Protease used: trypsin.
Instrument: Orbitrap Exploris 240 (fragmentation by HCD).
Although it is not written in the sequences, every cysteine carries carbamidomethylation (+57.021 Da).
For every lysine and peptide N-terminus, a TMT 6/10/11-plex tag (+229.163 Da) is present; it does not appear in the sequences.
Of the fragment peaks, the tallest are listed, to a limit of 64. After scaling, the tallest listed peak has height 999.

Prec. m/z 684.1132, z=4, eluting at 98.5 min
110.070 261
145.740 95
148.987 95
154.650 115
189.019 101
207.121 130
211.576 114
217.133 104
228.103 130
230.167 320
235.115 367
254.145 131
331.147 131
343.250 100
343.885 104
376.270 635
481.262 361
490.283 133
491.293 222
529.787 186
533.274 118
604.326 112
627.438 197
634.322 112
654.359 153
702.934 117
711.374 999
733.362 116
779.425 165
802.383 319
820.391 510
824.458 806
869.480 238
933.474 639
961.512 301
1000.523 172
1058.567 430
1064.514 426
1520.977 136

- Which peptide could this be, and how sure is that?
  LM(ox)NESLMLVTALNPHIGYDK
Assignment confidence: very high, 99%

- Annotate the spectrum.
  110.070 (immonium H); 207.121 (int(PH-CO)); 230.167 (intact tag); 235.115 (int(PH)); 343.250 (b1); 376.270 (y1); 481.262 (y6 2+); 490.283 (b2); 491.293 (y2); 529.787 (y7 2+); 604.326 (b3); 654.359 (y3); 711.374 (y4); 733.362 (b4); 802.383 (b5-H2O); 820.391 (b5); 824.458 (y5); 869.480 (b6-CH4SO); 933.474 (b6); 961.512 (y6); 1000.523 (b7-CH4SO); 1058.567 (y7); 1064.514 (b7)

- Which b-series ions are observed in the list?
  b1, b2, b3, b4, b5, b6 and b7.